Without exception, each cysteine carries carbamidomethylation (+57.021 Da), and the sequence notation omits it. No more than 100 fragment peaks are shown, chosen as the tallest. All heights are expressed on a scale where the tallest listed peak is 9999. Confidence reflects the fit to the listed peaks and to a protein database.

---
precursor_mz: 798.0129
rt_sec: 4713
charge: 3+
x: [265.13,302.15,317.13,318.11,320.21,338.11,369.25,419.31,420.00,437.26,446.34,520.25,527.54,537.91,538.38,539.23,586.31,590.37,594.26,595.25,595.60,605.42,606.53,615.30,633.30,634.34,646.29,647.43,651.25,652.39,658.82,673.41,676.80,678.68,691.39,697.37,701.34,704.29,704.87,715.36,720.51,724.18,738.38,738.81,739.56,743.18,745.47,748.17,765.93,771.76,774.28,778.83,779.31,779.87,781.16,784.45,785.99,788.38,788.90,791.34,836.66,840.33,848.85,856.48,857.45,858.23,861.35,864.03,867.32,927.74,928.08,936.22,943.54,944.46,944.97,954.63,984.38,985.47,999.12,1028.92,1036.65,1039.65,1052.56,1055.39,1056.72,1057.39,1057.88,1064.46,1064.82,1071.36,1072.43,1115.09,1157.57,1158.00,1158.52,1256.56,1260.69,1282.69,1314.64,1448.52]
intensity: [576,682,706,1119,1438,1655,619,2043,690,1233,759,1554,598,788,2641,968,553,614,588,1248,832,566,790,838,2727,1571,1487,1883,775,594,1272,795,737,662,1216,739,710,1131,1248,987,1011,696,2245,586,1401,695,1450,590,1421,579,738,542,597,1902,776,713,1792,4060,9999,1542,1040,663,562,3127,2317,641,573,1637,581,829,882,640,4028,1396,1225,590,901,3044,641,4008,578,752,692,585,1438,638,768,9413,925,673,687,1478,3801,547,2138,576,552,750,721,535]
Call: YTASDGTEQSYPHSSWYDLGK
Match probability: 99%
Monoisotopic mass: 2391.0291 Da
Error: -5.1 ppm
Intensity explained: 22%
Bonds covered: 9 of 20
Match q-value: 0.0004
Taxon: Prymnesium parvum
Fragment matches:
mz,ion
317.13,y3+
676.80,y11++
720.51,y12++
784.45,y13++
848.85,y14++
928.08,y16++
985.47,y17++
1028.92,y18++
1064.46,y19++
265.13,b2+
538.38,b5+
318.11,b3-H2O+
520.25,b5-H2O+
595.25,y5+ or b6+
539.23,b5+ isotope

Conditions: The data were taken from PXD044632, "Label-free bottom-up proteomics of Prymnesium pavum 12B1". Biological source: Prymnesium parvum. Recorded for this sample: strain: 12B1; material: lyophilized cell pellet; extract: tryptic peptides (urea/SDS lysate). Cleavage enzyme: trypsin. The measurements used Orbitrap Fusion as the mass spectrometer and CID for fragmentation. Fragments were measured at unit resolution, so match them within 0.5 m/z.